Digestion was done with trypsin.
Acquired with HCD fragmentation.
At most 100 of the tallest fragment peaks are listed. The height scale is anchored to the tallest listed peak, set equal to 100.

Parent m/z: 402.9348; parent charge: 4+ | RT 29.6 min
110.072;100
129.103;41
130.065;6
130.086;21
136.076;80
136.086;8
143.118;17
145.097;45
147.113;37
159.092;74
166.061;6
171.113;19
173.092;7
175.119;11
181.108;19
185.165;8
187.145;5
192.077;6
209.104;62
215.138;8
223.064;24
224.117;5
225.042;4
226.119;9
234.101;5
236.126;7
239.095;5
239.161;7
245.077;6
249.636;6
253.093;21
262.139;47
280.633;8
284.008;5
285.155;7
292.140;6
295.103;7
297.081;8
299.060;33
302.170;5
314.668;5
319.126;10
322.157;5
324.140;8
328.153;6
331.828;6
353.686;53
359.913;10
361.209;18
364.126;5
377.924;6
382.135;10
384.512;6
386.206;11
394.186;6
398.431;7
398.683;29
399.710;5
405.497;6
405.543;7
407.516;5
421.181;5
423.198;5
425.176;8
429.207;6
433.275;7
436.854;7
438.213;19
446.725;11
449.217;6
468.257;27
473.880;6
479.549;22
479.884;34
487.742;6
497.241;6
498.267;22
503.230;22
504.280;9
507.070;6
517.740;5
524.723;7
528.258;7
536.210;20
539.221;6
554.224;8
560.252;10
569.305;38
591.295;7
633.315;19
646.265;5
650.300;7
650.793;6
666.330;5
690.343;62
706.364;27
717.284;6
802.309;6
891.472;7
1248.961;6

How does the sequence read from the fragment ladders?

The neutral mass of the precursor (m/z 402.9348, 4+) is 1607.710 Da.

y ladder, starting at 19.018 for water plus a proton, read from the C-terminus:
y1 147.113: +128.095 = K
y2 262.139: +115.026 = D
y3 361.209: +99.070 = V
y4 498.267: +137.058 = H
y5 569.305: +71.038 = A
y6 706.364: +137.059 = H
From the last y ion to the intact peptide (MH+): 902.35 = an unread stretch

b series read N-terminus first; origin at a proton (1.007):
b2 173.092: +172.085 = a gap, perhaps A + T
b4 425.176: +252.084 = a gap, perhaps D + H
b5 554.224: +129.048 = E
b6 717.284: +163.060 = Y

Between the cleavages of b 717.284 and y 706.364, by the precursor mass: 186.08 = W

What the steps support is [172.085][252.084]EYWHAHVDK; they leave the rest open.

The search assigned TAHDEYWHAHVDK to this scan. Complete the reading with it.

172.085: TA, 172.085 by calculation
252.084: HD, 252.086 by calculation
Whole peptide: calculated 1607.712 Da, measured 1607.710.

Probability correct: 99%
Annotated peaks: immonium H at 110.07 | y1-H2O+ at 129.10 | y1-NH3+ at 130.09 | immonium Y at 136.08 | a2+ at 145.10 | y1+ at 147.11 | immonium W at 159.09 | b2+ at 173.09 | y3++ at 181.11 | int. AH at 209.10 | y6+++ at 236.13 | int. DE at 245.08 | y4++ at 249.64 | int. HD at 253.09 | y2+ at 262.14 | y5++ at 285.16 | b3-H2O+ at 292.14 | y6++ at 353.69 | y11++++ at 359.91 | y3+ at 361.21 | int. HDE-H2O at 364.13 | int. HDE at 382.14 | parent-H2O++++ at 398.43 | parent-NH3++++ at 398.68 | int. AHVD at 423.20 | b4+ at 425.18 | y7-NH3++ at 438.21 | y7++ at 446.73 | y11+++ at 479.55 | y11+++ iso1 at 479.88 | y4+ at 498.27 | y12+++ at 503.23 | y8++ at 528.26 | b5-H2O+ at 536.21 | b5+ at 554.22 | y5+ at 569.31 | y10++ at 650.30 | y6+ at 706.36 | b6+ at 717.28